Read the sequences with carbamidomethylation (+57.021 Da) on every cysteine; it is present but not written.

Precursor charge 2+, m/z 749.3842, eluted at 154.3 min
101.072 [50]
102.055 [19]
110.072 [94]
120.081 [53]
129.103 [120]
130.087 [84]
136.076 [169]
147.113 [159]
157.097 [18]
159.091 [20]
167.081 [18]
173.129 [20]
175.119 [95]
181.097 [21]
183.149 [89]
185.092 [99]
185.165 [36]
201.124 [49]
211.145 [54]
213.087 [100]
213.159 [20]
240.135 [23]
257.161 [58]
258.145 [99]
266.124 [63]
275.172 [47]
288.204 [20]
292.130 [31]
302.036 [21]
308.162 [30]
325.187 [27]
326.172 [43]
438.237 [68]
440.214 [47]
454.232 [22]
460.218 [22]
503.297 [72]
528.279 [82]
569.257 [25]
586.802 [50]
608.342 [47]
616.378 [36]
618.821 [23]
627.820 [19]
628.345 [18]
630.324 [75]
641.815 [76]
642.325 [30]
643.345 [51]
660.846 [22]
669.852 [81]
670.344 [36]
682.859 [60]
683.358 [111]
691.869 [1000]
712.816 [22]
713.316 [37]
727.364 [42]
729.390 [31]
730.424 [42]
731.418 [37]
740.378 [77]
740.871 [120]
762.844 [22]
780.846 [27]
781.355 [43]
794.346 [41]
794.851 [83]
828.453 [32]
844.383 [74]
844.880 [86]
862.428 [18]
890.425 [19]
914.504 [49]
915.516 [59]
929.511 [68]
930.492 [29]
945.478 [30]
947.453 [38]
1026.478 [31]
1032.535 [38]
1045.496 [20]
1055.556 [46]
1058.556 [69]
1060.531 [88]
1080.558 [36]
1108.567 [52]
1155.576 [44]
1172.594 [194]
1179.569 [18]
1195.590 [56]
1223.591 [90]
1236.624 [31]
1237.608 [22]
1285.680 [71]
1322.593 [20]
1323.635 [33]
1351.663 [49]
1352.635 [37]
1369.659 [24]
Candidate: none found
Observed mass: 1496.754 Da

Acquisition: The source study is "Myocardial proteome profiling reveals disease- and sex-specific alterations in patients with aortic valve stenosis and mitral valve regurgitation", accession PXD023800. Sample source (organism): Homo sapiens. Conditions of this sample: run type: pooled QC; method: Q Exactive HF-X, label-free data-dependent acquisition, unfractionated. Proteins were subjected to digestion with trypsin. Method used for fragmentation: HCD.